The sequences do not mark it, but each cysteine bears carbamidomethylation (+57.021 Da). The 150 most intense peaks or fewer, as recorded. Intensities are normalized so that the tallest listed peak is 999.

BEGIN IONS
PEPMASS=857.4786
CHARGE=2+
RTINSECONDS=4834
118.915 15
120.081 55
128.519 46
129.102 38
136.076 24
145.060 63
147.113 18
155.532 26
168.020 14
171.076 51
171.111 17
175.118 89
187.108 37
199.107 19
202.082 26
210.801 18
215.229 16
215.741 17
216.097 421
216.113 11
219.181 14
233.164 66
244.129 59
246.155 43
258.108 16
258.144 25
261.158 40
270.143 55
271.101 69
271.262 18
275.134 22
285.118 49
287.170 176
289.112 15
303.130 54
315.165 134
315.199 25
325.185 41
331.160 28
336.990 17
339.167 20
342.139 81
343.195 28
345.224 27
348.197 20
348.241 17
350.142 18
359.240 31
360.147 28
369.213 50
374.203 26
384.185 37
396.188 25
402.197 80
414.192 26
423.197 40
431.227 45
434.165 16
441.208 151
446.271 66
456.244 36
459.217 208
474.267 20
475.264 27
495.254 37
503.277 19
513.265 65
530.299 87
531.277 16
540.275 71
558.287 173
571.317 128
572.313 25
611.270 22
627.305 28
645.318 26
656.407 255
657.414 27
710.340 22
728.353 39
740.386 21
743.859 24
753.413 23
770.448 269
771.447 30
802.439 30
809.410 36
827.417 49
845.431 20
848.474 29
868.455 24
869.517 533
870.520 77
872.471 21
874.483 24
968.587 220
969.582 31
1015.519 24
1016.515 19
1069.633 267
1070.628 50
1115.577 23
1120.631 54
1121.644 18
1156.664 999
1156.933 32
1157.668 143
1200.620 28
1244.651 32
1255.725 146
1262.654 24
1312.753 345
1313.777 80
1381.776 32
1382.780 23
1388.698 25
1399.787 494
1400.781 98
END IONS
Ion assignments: 175.118: y1 +R; 246.155: y2 +A; 359.240: y3 +L; 446.271: y4 +S; 656.407: y6 +PI; 770.448: y7 +N; 869.517: y8 +V; 968.587: y9 +V; 1069.633: y10 +T; 1156.664: y11 +S; 1255.725: y12 +V; 1312.753: y13 +G; 1399.787: y14 +S; 145.060: b2 +SG; 216.097: b3 +A; 315.165: b4 +V; 402.197: b5 +S; 459.217: b6 +G; 558.287: b7 +V; 645.318: b8 +S; 845.431: b10 +TV; 1381.776: y14-H2O; 384.185: b5-H2O; 441.208: b6-H2O; 540.275: b7-H2O; 627.305: b8-H2O; 728.353: b9-H2O; 827.417: b10-H2O; 287.170: a4; 374.203: a5; 431.227: a6; 848.474: parent-H2O^2; 171.111: int. AV; 187.108: int. VS; 244.129: int. VSG; 258.144: int. AVS; 325.185: int. NPI; 331.160: int. SGVS; 343.195: int. VSGV; 657.414: y6 13C; 771.447: y7 13C; 870.520: y8 13C; 969.582: y9 13C; 1070.628: y10 13C; 1157.668: y11 13C; 1382.780: y14-H2O 13C; 1400.781: y14 13C
Hits:
- SGAVSGVSTVVNPISLAR: confident, 99%
Molecular formula: C73H128N22O25
Monoisotopic mass: 1712.9421 Da
Share of listed intensity explained: 73%
Cleavages seen: 15 of 17
Source protein: beta-aspartyl-peptidase (AXG93_1474s1070, A0A176WBQ3)
Measured neutral mass: 1712.943 Da
Order not fixed by the main ion series: S1-G2, P13-I14

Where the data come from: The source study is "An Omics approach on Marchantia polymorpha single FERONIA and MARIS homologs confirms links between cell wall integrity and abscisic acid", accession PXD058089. Sampled organism(s): Marchantia polymorpha. Recorded for this sample: run type: fraction series; material: thallus with rhizoids; pooled conditions: Tak-1, Tak-2, Mpfer-1, Mpmri-1; extract: strong cation exchange fractionation; fraction: SCX fraction 6. The protease used was trypsin. For these measurements the instrument was Q Exactive Plus and fragmentation was done by HCD.